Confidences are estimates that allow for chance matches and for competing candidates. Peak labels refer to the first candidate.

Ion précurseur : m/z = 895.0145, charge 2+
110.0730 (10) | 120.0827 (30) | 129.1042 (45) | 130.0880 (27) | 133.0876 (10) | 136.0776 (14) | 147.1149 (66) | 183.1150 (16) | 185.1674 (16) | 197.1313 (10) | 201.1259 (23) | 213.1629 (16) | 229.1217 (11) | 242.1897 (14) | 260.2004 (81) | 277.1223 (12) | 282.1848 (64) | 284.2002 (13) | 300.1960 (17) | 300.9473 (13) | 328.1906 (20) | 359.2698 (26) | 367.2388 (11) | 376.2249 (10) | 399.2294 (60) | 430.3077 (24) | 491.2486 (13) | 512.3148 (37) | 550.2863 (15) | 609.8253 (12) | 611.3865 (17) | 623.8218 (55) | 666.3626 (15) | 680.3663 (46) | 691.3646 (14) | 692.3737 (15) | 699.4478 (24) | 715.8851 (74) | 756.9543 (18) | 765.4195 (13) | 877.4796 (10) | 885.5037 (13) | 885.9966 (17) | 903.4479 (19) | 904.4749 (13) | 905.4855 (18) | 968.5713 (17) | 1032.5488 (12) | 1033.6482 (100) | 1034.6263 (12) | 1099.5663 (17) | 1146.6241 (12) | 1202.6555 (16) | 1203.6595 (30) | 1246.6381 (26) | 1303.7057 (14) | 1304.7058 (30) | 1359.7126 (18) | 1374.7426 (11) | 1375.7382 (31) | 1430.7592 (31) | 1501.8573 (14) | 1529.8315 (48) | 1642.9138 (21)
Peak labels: 147.1149 = y1; 260.2004 = y2; 359.2698 = y3; 430.3077 = y4; 699.4478 = y12^2; 756.9543 = y13^2; 277.1223 = b2; 903.4479 = b7; 1099.5663 = b9; 550.2863 = b9^2; 1246.6381 = b10; 623.8218 = b10^2; 1359.7126 = b11; 680.3663 = b11^2; 1430.7592 = b12; 715.8851 = b12^2; 1529.8315 = b13; 765.4195 = b13^2; 1642.9138 = b14; 129.1042 = y1-18; 130.0880 = y1-17; 242.1897 = y2-18; 185.1674 = int. VL-28; 197.1313 = int. PV; 213.1629 = int. VL; 284.2002 = int. IAV; 120.0827 = imm. F
Top candidate: FEDQVQRPVFIAVLK (confidence 99%)
Modified residues: none | Formula: C84H133N21O22 | Monoisotopic mass: 1787.9934 Da | Matched intensity: 51% | Bond coverage: 9 of 14 | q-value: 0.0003 | Precursor neutral mass: 1788.014 Da
Further peaks fit a co-eluting peptide: VTVIATGLQNVTVDSAAK (2+), giving 201.1259 = b2; 300.1960 = b3; 376.2249 = y4; 1032.5488 = y10; 1202.6555 = y12; 1303.7057 = y13; 1374.7426 = y14

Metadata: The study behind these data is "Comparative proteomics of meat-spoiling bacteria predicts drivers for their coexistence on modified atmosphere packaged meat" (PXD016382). Sample conditions: material: bacterial cells; medium: meat simulation medium; time: exponential growth phase. Peptides were produced with trypsin as the protease. Fragmentation was carried out by HCD, with Q Exactive HF-X as the instrument.